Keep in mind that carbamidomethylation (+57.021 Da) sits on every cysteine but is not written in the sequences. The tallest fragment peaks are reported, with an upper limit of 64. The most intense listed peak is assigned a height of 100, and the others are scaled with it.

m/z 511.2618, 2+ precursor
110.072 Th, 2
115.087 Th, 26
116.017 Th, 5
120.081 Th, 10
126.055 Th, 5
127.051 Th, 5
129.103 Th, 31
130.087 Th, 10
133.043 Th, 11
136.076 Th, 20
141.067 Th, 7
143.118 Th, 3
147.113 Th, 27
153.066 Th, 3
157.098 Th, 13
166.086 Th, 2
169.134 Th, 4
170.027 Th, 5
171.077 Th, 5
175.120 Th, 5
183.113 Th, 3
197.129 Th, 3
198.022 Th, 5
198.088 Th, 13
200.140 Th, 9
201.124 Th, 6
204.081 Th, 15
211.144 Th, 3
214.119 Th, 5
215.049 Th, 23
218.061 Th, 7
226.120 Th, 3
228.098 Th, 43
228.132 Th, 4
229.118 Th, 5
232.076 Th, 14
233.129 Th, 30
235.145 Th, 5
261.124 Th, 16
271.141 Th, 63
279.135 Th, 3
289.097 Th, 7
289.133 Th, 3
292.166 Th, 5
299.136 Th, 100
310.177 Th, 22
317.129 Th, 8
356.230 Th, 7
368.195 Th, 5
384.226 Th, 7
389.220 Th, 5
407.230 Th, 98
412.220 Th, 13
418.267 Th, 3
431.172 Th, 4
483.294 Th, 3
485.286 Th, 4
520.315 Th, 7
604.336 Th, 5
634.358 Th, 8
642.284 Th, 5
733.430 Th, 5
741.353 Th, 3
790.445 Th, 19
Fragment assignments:
147.113: y1 +K
310.177: y2 +Y
407.230: y3 +P
520.315: y4 +I
634.358: y5 +N
733.430: y6 +V
790.445: y7 +G
232.076: b2 +AC
289.097: b3 +G
129.103: y1-H2O
130.087: y1-NH3
292.166: y2-H2O
389.220: y3-H2O
204.081: a2
271.141: internal GVN
317.129: internal CGV
384.226: internal GVNI
431.172: internal CGVN
133.043: immonium C(cam)
136.076: immonium Y
Suggested sequence: ACGVNIPYK
Assignment confidence: 99%
Alternatives: none
Molecular formula: C45H72N12O13S
Calculated monoisotopic mass: 1020.5063 Da
Mass error: +2.7 ppm
Intensity explained: 47%
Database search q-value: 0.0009
Neutral mass: 1020.509 Da
Order not fixed by the main ion series: A1-C2

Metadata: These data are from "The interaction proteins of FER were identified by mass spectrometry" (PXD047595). Species sampled: Arabidopsis thaliana. Proteolysis: trypsin. Fragmentation was carried out by HCD, with Q Exactive Plus as the instrument.